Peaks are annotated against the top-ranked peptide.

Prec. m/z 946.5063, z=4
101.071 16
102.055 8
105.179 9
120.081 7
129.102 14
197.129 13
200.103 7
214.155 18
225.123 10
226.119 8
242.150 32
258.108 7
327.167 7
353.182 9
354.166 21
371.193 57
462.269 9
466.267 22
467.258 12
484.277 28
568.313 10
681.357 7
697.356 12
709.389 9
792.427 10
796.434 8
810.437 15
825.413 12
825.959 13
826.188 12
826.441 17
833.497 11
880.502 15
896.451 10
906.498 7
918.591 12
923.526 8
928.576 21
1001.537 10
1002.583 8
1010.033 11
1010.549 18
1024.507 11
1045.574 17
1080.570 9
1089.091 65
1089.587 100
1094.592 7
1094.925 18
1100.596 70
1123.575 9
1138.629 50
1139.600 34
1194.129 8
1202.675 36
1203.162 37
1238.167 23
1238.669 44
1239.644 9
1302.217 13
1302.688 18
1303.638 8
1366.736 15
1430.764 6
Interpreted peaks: y20++ M+1 = 1089.587; y31+++ = 1100.596; y20++ = 1089.091; b3 = 371.193; y21++ = 1138.629; y23++ M+1 = 1238.669; b2 = 242.150; b4 = 484.277; y23++ = 1238.167; b4-H2O = 466.267; b3-NH3 = 354.166; a2 = 214.155; y19++ = 1045.574; a1 = 101.071; b8 = 810.437; y16++ = 880.502; y25++ = 1366.736; y24++ = 1302.217; b4-NH3 = 467.258; y18++ = 1010.033; int(PGATLQ) = 568.313; y18-NH3++ = 1001.537; b8-H2O = 792.427; b2-NH3 = 225.123; y4 = 462.269; y20-NH3++ = 1080.570; b7 = 709.389; b3-H2O = 353.182; immonium E = 102.055; y9 = 1002.583; b9 = 923.526; y22-NH3++ = 1194.129; int(PGA) = 226.119; int(QE) = 258.108; int(QA) = 200.103; b9-NH3 = 906.498; int(PGAT) = 327.167; y26++ = 1430.764
Sequence: QLELPGATLQEQAQVSAQMTEAQKISGELIKSLSR [0.90]
Modifications: none
Theoretical neutral mass: 3781.9884 Da
Explained intensity: 68%
Bond coverage: 16 of 34
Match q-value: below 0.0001
Precursor neutral mass: 3781.996 Da
Order not fixed by the main ion series: Q1-L2, P5-A7, A13-Q14, Q18-M19, T20-S26, G27-K31, S32-R35

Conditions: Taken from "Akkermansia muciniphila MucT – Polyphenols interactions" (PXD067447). This one is from Akkermansia muciniphila ATCC BAA-835. Recorded for this sample: strain: MucT (ATCC BAA-835); material: cells; medium: basal medium; treatment: vehicle control; time: 12 h. Proteolytic enzyme: trypsin. Instrument and fragmentation method: Orbitrap Exploris 480, HCD.